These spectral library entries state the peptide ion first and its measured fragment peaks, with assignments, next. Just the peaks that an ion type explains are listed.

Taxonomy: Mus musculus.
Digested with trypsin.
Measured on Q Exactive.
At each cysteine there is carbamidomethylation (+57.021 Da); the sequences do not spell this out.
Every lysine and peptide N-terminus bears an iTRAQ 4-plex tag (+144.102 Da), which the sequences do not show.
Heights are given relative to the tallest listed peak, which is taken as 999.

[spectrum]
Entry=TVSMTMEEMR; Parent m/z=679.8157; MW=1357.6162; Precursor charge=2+
m/z 102.055, intensità 86 E immonium; m/z 104.053, intensità 125 M immonium; m/z 145.109, intensità 671 cleaved tag;
m/z 158.092, intensità 286 y1-NH3; m/z 175.119, intensità 959 y1; m/z 218.161, intensità 702 a1;
m/z 233.095, intensità 134 int(MT); m/z 246.157, intensità 768 b1; m/z 259.092, intensità 95 int(EE);
m/z 261.090, intensità 106 int(ME); m/z 289.133, intensità 245 y2-NH3; m/z 302.116, intensità 96 int(SMT-H2O);
m/z 306.159, intensità 939 y2; m/z 317.231, intensità 99 a2; m/z 320.127, intensità 155 int(SMT);
m/z 345.226, intensità 214 b2; m/z 362.139, intensità 94 int(TME); m/z 390.132, intensità 131 int(MEE);
m/z 414.246, intensità 327 b3-H2O; m/z 432.256, intensità 261 b3; m/z 435.202, intensità 264 y3;
m/z 545.287, intensità 141 b4-H2O; m/z 563.296, intensità 102 b4; m/z 646.335, intensità 261 b5-H2O;
m/z 664.347, intensità 181 b5; m/z 695.284, intensità 183 y5; m/z 796.333, intensità 368 y6;
m/z 924.429, intensità 112 b7; m/z 927.373, intensità 336 y7; m/z 1014.405, intensità 999 y8;
m/z 1113.473, intensità 807 y9
Match confidence: 99%

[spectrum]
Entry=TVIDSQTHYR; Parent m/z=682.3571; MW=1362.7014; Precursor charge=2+
m/z 110.071, intensità 480 H immonium; m/z 112.087, intensità 64 R-NH3 immonium; m/z 136.076, intensità 154 Y immonium;
m/z 145.108, intensità 604 cleaved tag; m/z 158.092, intensità 154 y1-NH3; m/z 175.119, intensità 741 y1;
m/z 216.098, intensità 74 int(SQ); m/z 218.162, intensità 563 a1; m/z 239.113, intensità 163 int(TH);
m/z 246.156, intensità 612 b1; m/z 273.135, intensità 94 int(HY-CO); m/z 301.129, intensità 164 int(HY);
m/z 317.230, intensità 116 a2; m/z 321.156, intensità 129 y2-NH3; m/z 338.182, intensità 151 y2;
m/z 345.225, intensità 337 b2; m/z 402.178, intensità 90 int(THY); m/z 430.313, intensità 82 a3;
m/z 454.206, intensità 66 int(SQTH); m/z 458.214, intensità 253 y3-NH3; m/z 458.305, intensità 105 b3;
m/z 475.241, intensità 147 y3; m/z 559.261, intensità 92 y4-NH3; m/z 573.339, intensità 204 b4;
m/z 576.290, intensità 98 y4; m/z 773.367, intensità 64 y6-H2O; m/z 774.351, intensità 124 y6-NH3;
m/z 791.380, intensità 999 y6; m/z 906.407, intensità 384 y7; m/z 1002.469, intensità 70 y8-NH3;
m/z 1019.490, intensità 315 y8; m/z 1118.558, intensità 325 y9
Match confidence: 99%

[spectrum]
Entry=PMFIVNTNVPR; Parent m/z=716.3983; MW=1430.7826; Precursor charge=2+
m/z 112.087, intensità 152 R-NH3 immonium; m/z 145.108, intensità 999 cleaved tag; m/z 158.092, intensità 283 y1-NH3;
m/z 175.119, intensità 881 y1; m/z 242.162, intensità 285 b1; m/z 255.145, intensità 778 y2-NH3;
m/z 272.172, intensità 735 y2; m/z 345.208, intensità 341 a2; m/z 371.239, intensità 169 y3;
m/z 373.204, intensità 350 b2; m/z 429.209, intensità 244 int(VNTN); m/z 485.283, intensità 171 y4;
m/z 492.276, intensità 617 a3; m/z 520.271, intensità 875 b3; m/z 586.330, intensità 178 y5;
m/z 605.362, intensità 175 a4; m/z 633.356, intensità 847 b4; m/z 683.346, intensità 147 y6-NH3;
m/z 700.374, intensità 319 y6; m/z 732.425, intensità 475 b5; m/z 799.442, intensità 563 y7;
m/z 846.469, intensità 270 b6; m/z 912.527, intensità 521 y8; m/z 1059.595, intensità 505 y9;
m/z 1061.559, intensità 209 b8; m/z 1190.634, intensità 435 y10
Match confidence: 99%

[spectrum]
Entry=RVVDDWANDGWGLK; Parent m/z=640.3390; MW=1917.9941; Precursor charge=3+
m/z 145.108, intensità 83 cleaved tag; m/z 159.092, intensità 741 W immonium; m/z 230.077, intensità 77 int(ND);
m/z 291.215, intensità 747 y1; m/z 307.691, intensità 151 b4++; m/z 315.690, intensità 53 y4-NH3++;
m/z 365.204, intensità 991 b5++; m/z 404.299, intensità 245 y2; m/z 458.244, intensità 187 b6++;
m/z 461.321, intensità 999 y3; m/z 493.763, intensità 114 b7++; m/z 499.347, intensità 50 b3;
m/z 550.784, intensità 56 b8++; m/z 608.297, intensità 59 b9++; m/z 614.375, intensità 250 b4;
m/z 647.401, intensità 170 y4; m/z 704.422, intensità 314 y5; m/z 712.377, intensità 95 b5-NH3;
m/z 729.403, intensità 756 b5; m/z 819.449, intensità 111 y6; m/z 915.482, intensità 207 b6;
m/z 933.493, intensità 96 y7; m/z 958.525, intensità 113 a7; m/z 986.518, intensità 132 b7;
m/z 1100.565, intensità 52 b8; m/z 1215.589, intensità 82 b9; m/z 1272.613, intensità 98 b10
Match confidence: 99%

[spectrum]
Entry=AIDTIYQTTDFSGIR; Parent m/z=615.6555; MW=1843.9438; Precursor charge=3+
m/z 101.071, intensità 64 Q immonium; m/z 120.081, intensità 128 F immonium; m/z 136.076, intensità 999 Y immonium;
m/z 145.109, intensità 151 cleaved tag; m/z 158.092, intensità 64 y1-NH3; m/z 175.119, intensità 307 y1;
m/z 216.146, intensità 103 b1; m/z 271.176, intensità 38 y2-NH3; m/z 288.204, intensità 40 y2;
m/z 292.129, intensità 117 int(YQ); m/z 328.198, intensità 42 y3-NH3; m/z 329.230, intensità 122 b2;
m/z 345.224, intensità 91 y3; m/z 415.230, intensità 51 y4-NH3; m/z 432.256, intensità 162 y4;
m/z 444.257, intensità 484 b3; m/z 527.295, intensità 659 b4-H2O; m/z 545.306, intensità 557 b4;
m/z 579.325, intensità 519 y5; m/z 630.395, intensità 52 a5; m/z 640.379, intensità 254 b5-H2O;
m/z 658.389, intensità 312 b5; m/z 694.352, intensità 251 y6; m/z 795.400, intensità 251 y7;
m/z 821.453, intensità 57 b6; m/z 896.447, intensità 402 y8; m/z 1006.496, intensità 68 y9-H2O;
m/z 1007.483, intensità 112 y9-NH3; m/z 1024.506, intensità 97 y9; m/z 1187.574, intensità 36 y10
Match confidence: 99%